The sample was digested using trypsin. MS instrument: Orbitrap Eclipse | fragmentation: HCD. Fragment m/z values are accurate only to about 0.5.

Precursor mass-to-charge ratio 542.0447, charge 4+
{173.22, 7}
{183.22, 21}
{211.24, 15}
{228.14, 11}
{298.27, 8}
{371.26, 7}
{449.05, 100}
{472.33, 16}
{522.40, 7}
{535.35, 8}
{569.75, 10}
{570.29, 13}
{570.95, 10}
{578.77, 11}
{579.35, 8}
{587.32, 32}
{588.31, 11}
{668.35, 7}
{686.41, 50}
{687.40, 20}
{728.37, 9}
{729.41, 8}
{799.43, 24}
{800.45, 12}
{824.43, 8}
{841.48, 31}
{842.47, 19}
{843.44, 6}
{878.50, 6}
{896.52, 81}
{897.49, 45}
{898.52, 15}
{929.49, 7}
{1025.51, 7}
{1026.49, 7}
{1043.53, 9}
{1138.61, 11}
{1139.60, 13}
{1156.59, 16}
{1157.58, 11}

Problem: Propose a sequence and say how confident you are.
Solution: LNLRETNLDSLPLVDTHSK (99%)

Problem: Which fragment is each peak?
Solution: y3+ (371.26), y4+ (472.33), y5+ (587.32), y6+ (686.41), y7+ (799.43), y8+ (896.52), y8++ (449.05), y18++ (1026.49), b2+ (228.14), b7+ (841.48), b9++ (535.35), b10+ (1156.59), b10++ (578.77), y6-H2O+ (668.35), y8-H2O+ (878.50), b7-NH3+ (824.43), b10-H2O+ (1138.61), b10-NH3+ (1139.60), b10-H2O++ (569.75), y5+ M+1 (588.31), y6+ M+1 (687.40), y7+ M+1 (800.45), b7+ M+1 (842.47), y8+ M+1 (897.49), b10+ M+1 (1157.58)

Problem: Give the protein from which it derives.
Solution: Vimentin (VIM, P08670), residues 421 to 439.

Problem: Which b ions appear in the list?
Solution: b2, b7, b9 and b10.

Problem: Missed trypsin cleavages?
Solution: 1, after R4.

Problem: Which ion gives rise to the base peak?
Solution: The m/z 449.05 peak is y8++, meaning the last 8 residues (PLVDTHSK), charge 2+.